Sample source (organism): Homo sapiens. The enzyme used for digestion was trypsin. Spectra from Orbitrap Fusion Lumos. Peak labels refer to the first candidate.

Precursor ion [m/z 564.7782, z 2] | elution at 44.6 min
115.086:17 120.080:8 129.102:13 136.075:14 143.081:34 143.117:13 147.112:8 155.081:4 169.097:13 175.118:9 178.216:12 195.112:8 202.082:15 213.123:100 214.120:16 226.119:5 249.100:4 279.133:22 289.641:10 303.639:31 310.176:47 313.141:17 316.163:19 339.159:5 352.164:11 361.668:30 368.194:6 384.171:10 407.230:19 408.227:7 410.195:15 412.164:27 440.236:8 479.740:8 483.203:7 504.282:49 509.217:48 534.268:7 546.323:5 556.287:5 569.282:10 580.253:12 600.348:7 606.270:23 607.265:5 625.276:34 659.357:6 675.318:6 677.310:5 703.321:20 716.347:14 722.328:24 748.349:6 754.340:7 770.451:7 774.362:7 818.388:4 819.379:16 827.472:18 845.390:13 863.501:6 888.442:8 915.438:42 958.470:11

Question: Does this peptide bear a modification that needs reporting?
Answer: Yes, as follows: carbamidomethylation on C7.

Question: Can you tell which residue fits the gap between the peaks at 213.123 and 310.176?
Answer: The interval measures 97.053 and matches proline (P), residue mass 97.053.

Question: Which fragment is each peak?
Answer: y2+ +PP at 213.123 | y3+ +P at 310.176 | y4+ +P at 407.230 | y5+ +P at 504.282 | y8+ +GPC(+57.02) at 818.388 | y9+ +P at 915.438 | b2+ +AA at 143.081 | b3+ +A at 214.120 | b5+ +PG at 368.194 | b7+ +PC(+57.02) at 625.276 | b8+ +P at 722.328 | b9+ +P at 819.379 | y2-H2O+ at 195.112 | b7-H2O+ at 607.265 | a2+ at 115.086 | int(PG) at 155.081 | int(AP) at 169.097 | int(APG) at 226.119 | int(PGPC(+57.02)) at 412.164 | int(PGPC(+57.02)P) at 509.217 | int(PGPC(+57.02)PP) at 606.270

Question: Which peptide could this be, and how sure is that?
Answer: AAAPGPC(+57.02)PPPPP
Posterior probability: 0.99

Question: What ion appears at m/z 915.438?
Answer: The ion observed at m/z 915.438 is y9+. It represents the last 9 residues (PGPCPPPPP), charge 1+.

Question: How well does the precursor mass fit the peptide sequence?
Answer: The theoretical m/z is 564.7790, which gives an error of -1.3 ppm.

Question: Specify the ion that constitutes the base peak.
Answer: The ion y2+ gives the peak at m/z 213.123; it corresponds to the last 2 residues (PP), charge 1+.

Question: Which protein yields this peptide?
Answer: Transmembrane glycoprotein NMB (GPNMB, Q14956), residues 317 to 328.